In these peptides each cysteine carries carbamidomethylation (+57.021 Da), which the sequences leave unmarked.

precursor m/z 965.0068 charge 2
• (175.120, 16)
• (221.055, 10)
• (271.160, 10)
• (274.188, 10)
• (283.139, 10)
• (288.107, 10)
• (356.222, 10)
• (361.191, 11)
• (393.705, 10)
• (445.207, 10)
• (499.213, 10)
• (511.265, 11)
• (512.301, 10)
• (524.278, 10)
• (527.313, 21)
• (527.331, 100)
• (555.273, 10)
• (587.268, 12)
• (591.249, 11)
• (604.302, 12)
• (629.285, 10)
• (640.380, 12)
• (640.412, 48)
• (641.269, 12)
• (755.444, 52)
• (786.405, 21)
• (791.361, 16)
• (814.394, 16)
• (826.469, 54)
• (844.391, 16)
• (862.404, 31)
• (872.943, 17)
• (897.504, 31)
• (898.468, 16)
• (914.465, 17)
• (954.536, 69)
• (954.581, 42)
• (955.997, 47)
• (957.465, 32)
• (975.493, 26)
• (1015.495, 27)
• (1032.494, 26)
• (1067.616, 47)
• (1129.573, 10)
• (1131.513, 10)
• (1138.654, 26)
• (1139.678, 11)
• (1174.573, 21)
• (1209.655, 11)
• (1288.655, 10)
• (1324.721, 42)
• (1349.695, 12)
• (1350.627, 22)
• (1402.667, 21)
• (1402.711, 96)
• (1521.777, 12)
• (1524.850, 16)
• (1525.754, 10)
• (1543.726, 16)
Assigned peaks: y1 +R 175.120, y2 +V 274.188, y5 +PGV 527.331, y6 +L 640.412, y7 +D 755.444, y8 +A 826.469, y9 +A 897.504, y10 +G 954.536, y11 +L 1067.616, y12 +A 1138.654, y14 +DA 1324.721, y16 +SI 1524.850, b8 791.361, b9 +A 862.404, b10 +L 975.493, b11 +G 1032.494, b13 +AA 1174.573, b15 +DL 1402.667, y3-NH3 356.222, b9-H2O 844.391, b10-H2O 957.465, parent-H2O++ 955.997
Plausible peptides:
1. DFAASIDAALGAADLPGVVR [confident]
Formula: C85H137N23O28
Calculated monoisotopic mass: 1928.0003 Da
Precursor mass error: -0.7 ppm
Explained intensity: 56%
Backbone bonds with an ion: 12 of 19
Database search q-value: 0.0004
Order not fixed by the main ion series: D1-A4, S5-I6, D7-A8, P16-V18

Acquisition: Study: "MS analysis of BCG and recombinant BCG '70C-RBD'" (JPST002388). Conditions of this sample: organism: Mycobacterium bovis BCG; medium: Sauton medium; extract: SDS-PAGE gel band, in-gel trypsin digest. The proteins underwent trypsin digestion. The instrument in this experiment was TripleTOF 5600.